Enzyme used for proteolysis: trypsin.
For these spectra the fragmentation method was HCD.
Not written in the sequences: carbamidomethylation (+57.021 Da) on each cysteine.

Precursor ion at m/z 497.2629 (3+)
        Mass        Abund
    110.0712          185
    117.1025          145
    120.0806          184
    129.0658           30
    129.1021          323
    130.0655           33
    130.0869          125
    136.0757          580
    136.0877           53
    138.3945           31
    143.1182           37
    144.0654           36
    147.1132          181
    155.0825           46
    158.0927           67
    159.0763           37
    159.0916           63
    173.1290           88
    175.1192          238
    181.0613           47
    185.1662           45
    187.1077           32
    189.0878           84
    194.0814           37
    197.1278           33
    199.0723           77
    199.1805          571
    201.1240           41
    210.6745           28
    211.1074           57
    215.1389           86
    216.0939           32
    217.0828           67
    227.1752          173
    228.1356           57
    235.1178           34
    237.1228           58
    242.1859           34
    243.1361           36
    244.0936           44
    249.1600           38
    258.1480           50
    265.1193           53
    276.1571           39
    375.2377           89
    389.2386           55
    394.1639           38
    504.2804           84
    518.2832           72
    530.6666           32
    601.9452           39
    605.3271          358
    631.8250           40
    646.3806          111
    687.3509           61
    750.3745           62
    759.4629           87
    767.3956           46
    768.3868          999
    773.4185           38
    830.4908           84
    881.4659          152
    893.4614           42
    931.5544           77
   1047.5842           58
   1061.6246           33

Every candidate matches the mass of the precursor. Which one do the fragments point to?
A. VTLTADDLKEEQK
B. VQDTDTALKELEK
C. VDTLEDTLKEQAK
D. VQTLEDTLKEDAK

VQDTDTALKELEK, listed as B. The b and y ion matches total 2 for A, 10 for B, 1 for C and 3 for D.

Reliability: secure
Peaks accounted for: 129.1021 y1-H2O | 147.1132 y1 | 130.0869 y1-NH3 | 646.3806 y5 | 759.4629 y6 | 830.4908 y7 | 931.5544 y8 | 518.2832 y4 | 687.3509 y12-NH3²⁺ | 228.1356 b2 | 211.1074 b2-NH3 | 389.2386 y3 | 258.1480 y2-H2O | 631.8250 y11²⁺ | 276.1571 y2 | 130.0655 y2-NH3²⁺